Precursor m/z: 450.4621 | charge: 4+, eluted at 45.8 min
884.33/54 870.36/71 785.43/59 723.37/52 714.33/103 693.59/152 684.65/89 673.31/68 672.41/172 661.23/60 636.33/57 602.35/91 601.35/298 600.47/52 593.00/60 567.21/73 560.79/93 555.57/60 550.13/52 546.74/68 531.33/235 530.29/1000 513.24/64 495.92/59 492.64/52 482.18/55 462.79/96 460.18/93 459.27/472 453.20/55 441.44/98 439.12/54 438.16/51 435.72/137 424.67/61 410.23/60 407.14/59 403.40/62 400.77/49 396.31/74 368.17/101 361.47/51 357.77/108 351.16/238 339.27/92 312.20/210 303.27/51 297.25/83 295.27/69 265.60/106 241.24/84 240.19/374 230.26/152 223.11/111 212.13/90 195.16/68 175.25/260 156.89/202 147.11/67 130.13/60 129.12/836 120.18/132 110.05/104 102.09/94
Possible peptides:
1. EQGVNSHVEM[Oxidation]AAAFHR - 0.99
Modified residues: oxidation on M10
Elemental formula: C75H115N25O25S
Calculated mass: 1797.8217 Da
Precursor mass error: -1.3 ppm
Intensity explained: 56%
Bond coverage: 10 of 15
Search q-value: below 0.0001
Measured neutral mass: 1797.819 Da
Residues whose order the peaks leave open: E1-V4, H7-E9
Explained peaks:
y4: 530.29
y3: 459.27
b2-18: 240.19
y5: 601.35
y1: 175.25
y4 isotope: 531.33
y2: 312.20
y2^2: 156.89
y6: 672.41
y3^2 or a2: 230.26
y12^2: 693.59
imm(F): 120.18
y4^2: 265.60
imm(H): 110.05
y12^3: 462.79
a1: 102.09
y3 isotope: 460.18
y5 isotope: 602.35
b4-18: 396.31
y2-17: 295.27
y6 isotope: 673.31
y4-17: 513.24
y7^2: 410.23
y10^2: 593.00
y11^2: 636.33

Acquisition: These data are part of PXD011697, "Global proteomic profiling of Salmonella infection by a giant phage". Sample details: organism: Salmonella enterica serovar Typhimurium; material: cells; medium: M9CA medium with glucose. Proteins were subjected to digestion with trypsin. Spectra were acquired on Orbitrap Fusion Lumos. Fragment masses are of low resolution, good to about 0.5 m/z.